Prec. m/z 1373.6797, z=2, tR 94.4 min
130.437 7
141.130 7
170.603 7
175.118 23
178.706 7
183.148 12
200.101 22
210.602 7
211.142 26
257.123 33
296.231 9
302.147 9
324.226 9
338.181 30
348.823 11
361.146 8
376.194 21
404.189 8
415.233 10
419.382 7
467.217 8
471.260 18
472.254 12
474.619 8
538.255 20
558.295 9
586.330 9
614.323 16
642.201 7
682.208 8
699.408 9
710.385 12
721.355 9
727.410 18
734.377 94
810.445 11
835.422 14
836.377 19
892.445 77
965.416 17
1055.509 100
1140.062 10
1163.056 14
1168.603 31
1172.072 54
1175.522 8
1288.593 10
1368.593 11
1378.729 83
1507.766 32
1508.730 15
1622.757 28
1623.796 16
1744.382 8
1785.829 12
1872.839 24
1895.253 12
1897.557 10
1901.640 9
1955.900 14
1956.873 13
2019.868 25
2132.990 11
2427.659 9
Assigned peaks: 175.118 y(1) | 183.148 int. PL-CO | 200.101 b(2) | 211.142 int. PL | 257.123 b(3) | 302.147 int. GFP | 324.226 int. PLI | 338.181 y(2) | 376.194 a(4) | 404.189 b(4) | 415.233 int. GFPL | 467.217 y(3) | 471.260 int. PLIM(+15.99) | 538.255 y(4) | 586.330 a(6) | 614.323 b(6) | 699.408 a(7) | 710.385 b(7)-NH3 | 721.355 int. PLIM(+15.99)SY | 727.410 b(7) | 734.377 y(6) | 810.445 b(8)-CH4SO | 835.422 y(7) | 892.445 y(8) | 1055.509 y(9) | 1163.056 y(20)-H2O^2 | 1168.603 y(10) | 1172.072 y(20)^2 | 1368.593 b(12) | 1378.729 y(12) | 1507.766 y(13) | 1785.829 y(15) | 2132.990 y(18)
Best candidate: AQGFPLIM(+15.99)SYDEPLIYGTPVAEYR (firm, 99%)
Modifications: oxidation on M8
Backbone bonds with an ion: 17 of 23
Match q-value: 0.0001

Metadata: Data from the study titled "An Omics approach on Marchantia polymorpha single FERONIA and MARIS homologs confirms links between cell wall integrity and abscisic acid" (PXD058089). Derived from Marchantia polymorpha. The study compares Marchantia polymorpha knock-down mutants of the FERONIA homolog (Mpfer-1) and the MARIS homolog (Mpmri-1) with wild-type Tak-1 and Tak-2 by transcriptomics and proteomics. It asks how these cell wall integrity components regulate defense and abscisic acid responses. Conditions of this sample: run type: fraction series; material: thallus with rhizoids; pooled conditions: Tak-1, Tak-2, Mpfer-1, Mpmri-1; extract: strong cation exchange fractionation; fraction: SCX fraction 7. Enzymatic digestion was performed using trypsin. Peptides were fragmented with HCD and the spectra were recorded on Q Exactive Plus.